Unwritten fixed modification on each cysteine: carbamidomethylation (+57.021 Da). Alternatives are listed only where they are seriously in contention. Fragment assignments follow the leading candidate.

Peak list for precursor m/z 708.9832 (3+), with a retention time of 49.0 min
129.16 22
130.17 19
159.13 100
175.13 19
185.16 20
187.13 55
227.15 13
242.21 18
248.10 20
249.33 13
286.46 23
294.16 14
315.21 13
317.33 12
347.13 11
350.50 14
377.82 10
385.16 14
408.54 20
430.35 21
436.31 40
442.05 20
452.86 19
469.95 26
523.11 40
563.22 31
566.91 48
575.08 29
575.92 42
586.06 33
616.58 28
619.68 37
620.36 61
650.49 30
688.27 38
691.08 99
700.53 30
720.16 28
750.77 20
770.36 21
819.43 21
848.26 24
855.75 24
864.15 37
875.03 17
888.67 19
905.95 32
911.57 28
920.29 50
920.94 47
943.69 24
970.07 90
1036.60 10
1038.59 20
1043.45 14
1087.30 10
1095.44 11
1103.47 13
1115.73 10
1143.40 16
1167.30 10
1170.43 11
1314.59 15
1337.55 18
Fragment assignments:
* 159.13 = a2
* 175.13 = y1
* 187.13 = b2
* 436.31 = y3
* 620.36 = y5
* 864.15 = y14²⁺
* 911.57 = y15-H2O²⁺
* 920.29 = y15²⁺
* 970.07 = y16²⁺
* 1038.59 = y8
* 1314.59 = y10
Possible sequences:
- SVVLTSHSM(ox)EECEALCTR	confident
Chemical formula: C84H141N25O33S3
Error: -0.4 ppm
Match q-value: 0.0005

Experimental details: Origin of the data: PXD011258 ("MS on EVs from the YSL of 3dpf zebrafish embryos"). The sample originates from Danio rerio. Sample conditions: material: extracellular vesicles. Proteolysis: trypsin. Spectra were recorded on LTQ Orbitrap using HCD fragmentation. Fragment tolerance: 0.5 m/z.